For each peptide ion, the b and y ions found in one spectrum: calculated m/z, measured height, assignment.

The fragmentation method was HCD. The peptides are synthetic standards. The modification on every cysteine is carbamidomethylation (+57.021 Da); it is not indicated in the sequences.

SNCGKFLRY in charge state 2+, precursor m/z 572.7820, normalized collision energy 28
182.081; 10% y1
202.082; 29% b2
338.182; 24% y2
362.113; 21% b3
363.719; 1% y5 2+
392.229; 2% y6 2+
419.134; 7% b4
451.266; 24% y3
472.245; 100% y7 2+
482.245; 41% b8 2+
529.266; 37% y8 2+
547.229; 7% b5
598.335; 93% y4
694.298; 8% b6
726.430; 17% y5
783.451; 72% y6
807.382; 7% b7
943.482; 50% y7

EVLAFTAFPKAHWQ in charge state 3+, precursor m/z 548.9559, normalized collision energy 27
147.076; 2% y1
229.118; 31% b2
333.156; 13% y2
342.202; 5% b3
383.703; 6% y6 2+
413.239; 1% b4
457.238; 10% y7 2+
470.215; 3% y3
492.756; 9% y8 2+
541.252; 2% y4
543.280; 43% y9 2+
616.814; 100% y10 2+
652.333; 83% y11 2+
669.347; 2% y5
708.875; 45% y12 2+
758.409; 1% y13 2+
766.399; 34% y6
913.468; 12% y7
984.505; 8% y8
1085.553; 7% y9
1232.621; 1% y10

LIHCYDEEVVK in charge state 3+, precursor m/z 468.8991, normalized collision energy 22
147.113; 29% y1
227.175; 7% b2
246.181; 18% y2
344.168; 7% b5 2+
345.250; 25% y3
359.685; 4% y6 2+
364.234; 7% b3
401.681; 79% b6 2+
466.203; 25% b7 2+
474.292; 46% y4
521.232; 11% y8 2+
524.265; 7% b4
530.724; 14% b8 2+
580.258; 7% b9 2+
589.761; 82% y9 2+
603.335; 54% y5
646.303; 100% y10 2+
687.328; 7% b5
718.362; 36% y6
802.355; 18% b6
881.425; 4% y7
931.398; 11% b7
1041.456; 7% y8
1060.440; 11% b8
1159.509; 7% b9

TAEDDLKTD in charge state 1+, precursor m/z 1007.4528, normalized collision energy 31
173.092; 32% b2
302.135; 23% b3
363.187; 100% y3
417.162; 23% b4
476.271; 22% y4
532.189; 87% b5
645.273; 37% b6
874.415; 51% b8

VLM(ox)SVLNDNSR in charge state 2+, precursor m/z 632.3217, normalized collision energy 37
175.119; 12% y1
213.160; 35% b2
262.151; 7% y2
359.678; 1% y6 2+
360.195; 14% b3
376.194; 47% y3
447.227; 6% b4
491.221; 14% y4
605.264; 47% y5
718.348; 100% y6
817.416; 28% y7
904.448; 82% y8
1051.484; 9% y9

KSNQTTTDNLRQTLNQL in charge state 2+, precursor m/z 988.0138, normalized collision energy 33
132.102; 6% y1
216.134; 18% b2
260.160; 29% y2
330.177; 41% b3
374.203; 26% y3
458.236; 21% b4
559.283; 24% b5
588.335; 6% y5
630.321; 6% b11 2+
660.331; 15% b6
694.350; 18% b12 2+
744.874; 24% b13 2+
761.379; 12% b7
801.416; 41% b14 2+
858.437; 82% b15 2+
872.495; 50% y7
876.406; 47% b8
922.466; 74% b16 2+
985.579; 24% y8
990.449; 12% b9
1099.622; 100% y9
1103.533; 9% b10
1214.649; 32% y10
1259.634; 12% b11
1315.696; 53% y11
1387.692; 12% b12
1416.744; 53% y12
1517.792; 35% y13

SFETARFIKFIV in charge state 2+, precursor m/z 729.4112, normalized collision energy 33
118.086; 1% y1
231.170; 18% y2
235.108; 26% b2
364.150; 6% b3
378.239; 2% y3
420.206; 2% b7 2+
465.198; 3% b4
506.334; 7% y4
540.795; 3% b9 2+
547.840; 1% y9 2+
612.361; 2% y10 2+
614.330; 100% b10 2+
670.872; 32% b11 2+
692.336; 10% b6
839.405; 13% b7
922.587; 2% y7
952.489; 53% b8
1080.584; 56% b9
1094.672; 7% y9
1223.715; 8% y10
1227.652; 15% b10

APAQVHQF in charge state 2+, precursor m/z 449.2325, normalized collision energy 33
166.086; 100% y1
169.097; 60% b2
240.134; 38% b3
294.145; 20% y2
365.188; 20% y6 2+
366.693; 6% b7 2+
413.714; 81% y7 2+
431.204; 48% y3
530.272; 20% y4
604.320; 10% b6
658.331; 21% y5
729.368; 88% y6
826.421; 12% y7

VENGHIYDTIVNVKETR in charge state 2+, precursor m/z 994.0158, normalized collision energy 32
175.119; 9% y1
229.118; 3% b2
276.167; 23% y2
400.183; 3% b4
405.209; 8% y3
533.304; 12% y4
537.242; 68% b5
632.373; 5% y5
650.326; 41% b6
725.899; 2% y12 2+
746.416; 17% y6
794.428; 10% y13 2+
813.389; 8% b7
822.939; 8% y14 2+
845.484; 21% y7
856.436; 2% b15 2+
879.960; 10% y15 2+
928.416; 13% b8
944.482; 3% y16 2+
958.568; 13% y8
1029.464; 6% b9
1059.616; 36% y9
1142.548; 3% b10
1174.643; 35% y10
1241.616; 4% b11
1337.706; 100% y11
1355.659; 2% b12
1450.790; 41% y12
1454.727; 4% b13
1587.849; 5% y13